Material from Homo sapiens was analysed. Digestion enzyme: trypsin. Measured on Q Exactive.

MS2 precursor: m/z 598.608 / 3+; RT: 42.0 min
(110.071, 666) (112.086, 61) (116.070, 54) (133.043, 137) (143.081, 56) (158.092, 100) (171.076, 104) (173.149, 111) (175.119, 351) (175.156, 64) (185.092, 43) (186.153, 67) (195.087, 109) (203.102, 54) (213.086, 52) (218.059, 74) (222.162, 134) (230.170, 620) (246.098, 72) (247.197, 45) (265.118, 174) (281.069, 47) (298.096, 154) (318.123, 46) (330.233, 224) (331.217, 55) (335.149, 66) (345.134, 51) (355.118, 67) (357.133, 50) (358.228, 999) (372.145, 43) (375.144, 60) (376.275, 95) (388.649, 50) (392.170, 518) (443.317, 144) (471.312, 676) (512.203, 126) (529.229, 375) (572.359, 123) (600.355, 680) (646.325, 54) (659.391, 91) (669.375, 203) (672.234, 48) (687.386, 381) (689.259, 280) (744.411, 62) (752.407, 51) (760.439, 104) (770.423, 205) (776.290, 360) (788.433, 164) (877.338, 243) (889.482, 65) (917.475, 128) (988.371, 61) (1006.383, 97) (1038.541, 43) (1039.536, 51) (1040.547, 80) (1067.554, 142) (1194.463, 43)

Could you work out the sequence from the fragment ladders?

Precursor m/z 598.608 at 3+ works out to 1792.802 Da neutral mass.

From a start of water plus a proton (19.018), the y ions read from the C-terminal end:
y1 175.119: +156.101 = R
y2 335.149: +160.030 = C(+57.02)
y3 392.170: +57.021 = G
y4 529.229: +137.059 = H
y5 689.259: +160.030 = C(+57.02)
y6 776.290: +87.031 = S
y7 877.338: +101.048 = T
y8 1006.383: +129.045 = E
y10 1194.463: +188.080 = tentatively G + M, or S + T, order unknown
Last y -> MH+ (whole peptide): 599.35 = an unresolved gap

b ladder, starting at 1.007 for a proton, read from the N-terminus:
b1 358.228: +357.221 = Q with the terminal +229.16
b2 471.312: +113.084 = L/I
b3 600.355: +129.043 = E
b4 687.386: +87.031 = S
b5 788.433: +101.047 = T
b6 917.475: +129.042 = E

The matching sequence is [+229.1629]-QIESTETSC[+57.0215]HGC[+57.0215]R, which has a calculated mass of 1792.804 Da. The masses do not tell L from I, so that choice is not read from the ladders.

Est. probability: 99%
Peaks accounted for: 110.071 [imm H], 112.086 [imm R-NH3], 133.043 [imm C(cam)], 158.092 [y1-NH3], 175.119 [y1], 195.087 [int(HG)], 218.059 [int(GC[+57.0215])], 230.170 [tag ion], 265.118 [y4++], 298.096 [int(C[+57.0215]H)], 318.123 [y2-NH3], 330.233 [a1], 335.149 [y2], 345.134 [y5++], 355.118 [int(C[+57.0215]HG)], 358.228 [b1], 375.144 [y3-NH3], 388.649 [y6++], 392.170 [y3], 443.317 [a2], 471.312 [b2], 512.203 [y4-NH3], 529.229 [y4], 572.359 [a3], 600.355 [b3], 659.391 [a4], 669.375 [b4-H2O], 672.234 [y5-NH3], 687.386 [b4], 689.259 [y5], 760.439 [a5], 770.423 [b5-H2O], 776.290 [y6], 788.433 [b5], 877.338 [y7], 889.482 [a6], 917.475 [b6], 988.371 [y8-H2O], 1006.383 [y8], 1194.463 [y10]